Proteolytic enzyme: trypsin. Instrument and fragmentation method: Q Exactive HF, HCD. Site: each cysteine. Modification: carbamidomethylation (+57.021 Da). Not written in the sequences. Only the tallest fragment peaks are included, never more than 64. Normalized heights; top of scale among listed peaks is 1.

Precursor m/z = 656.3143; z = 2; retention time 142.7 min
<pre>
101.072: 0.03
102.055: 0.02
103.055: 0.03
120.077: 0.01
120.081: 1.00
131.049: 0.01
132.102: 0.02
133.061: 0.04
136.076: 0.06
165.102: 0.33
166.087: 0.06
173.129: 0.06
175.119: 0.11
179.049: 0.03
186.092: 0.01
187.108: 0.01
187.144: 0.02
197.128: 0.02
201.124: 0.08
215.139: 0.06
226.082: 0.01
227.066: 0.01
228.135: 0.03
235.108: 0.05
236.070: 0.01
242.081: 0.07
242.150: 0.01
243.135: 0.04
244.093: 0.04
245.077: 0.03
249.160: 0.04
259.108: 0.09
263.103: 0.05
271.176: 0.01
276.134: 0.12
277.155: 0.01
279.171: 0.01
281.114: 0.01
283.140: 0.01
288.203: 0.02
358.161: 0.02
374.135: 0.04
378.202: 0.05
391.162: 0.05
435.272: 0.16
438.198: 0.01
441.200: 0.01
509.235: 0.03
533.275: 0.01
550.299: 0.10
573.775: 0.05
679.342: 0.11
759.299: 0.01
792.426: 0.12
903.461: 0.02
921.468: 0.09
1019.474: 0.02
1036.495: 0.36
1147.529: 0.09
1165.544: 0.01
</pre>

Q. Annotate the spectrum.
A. 175.119 -> y1 +R, 288.203 -> y2 +L, 435.272 -> y3 +F, 550.299 -> y4 +D, 679.342 -> y5 +E, 792.426 -> y6 +I, 921.468 -> y7 +E, 1036.495 -> y8 +D, 276.134 -> b2 +FQ, 391.162 -> b3 +D, 271.176 -> y2-NH3, 533.275 -> y4-NH3, 903.461 -> y7-H2O, 1019.474 -> y8-NH3, 1147.529 -> y9-NH3, 573.775 -> y9-H2O++, 259.108 -> b2-NH3, 374.135 -> b3-NH3, 215.139 -> int(EI-CO), 227.066 -> int(DE-H2O), 235.108 -> int(DF-CO), 243.135 -> int(EI), 244.093 -> int(QD), 245.077 -> int(DE), 263.103 -> int(DF), 358.161 -> int(DEI), 101.072 -> immonium Q, 102.055 -> immonium E, 120.081 -> immonium F

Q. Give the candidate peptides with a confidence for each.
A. FQDEIEDFLR, 0.99

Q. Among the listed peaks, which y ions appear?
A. y1, y2, y3, y4, y5, y6, y7 and y8.

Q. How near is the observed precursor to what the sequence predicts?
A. The error is -0.2 ppm, given a calculated m/z of 656.3144.

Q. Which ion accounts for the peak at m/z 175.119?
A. mz=175.119; ion=y1; description=the last residue (R), charge 1+

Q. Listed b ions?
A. b2 and b3.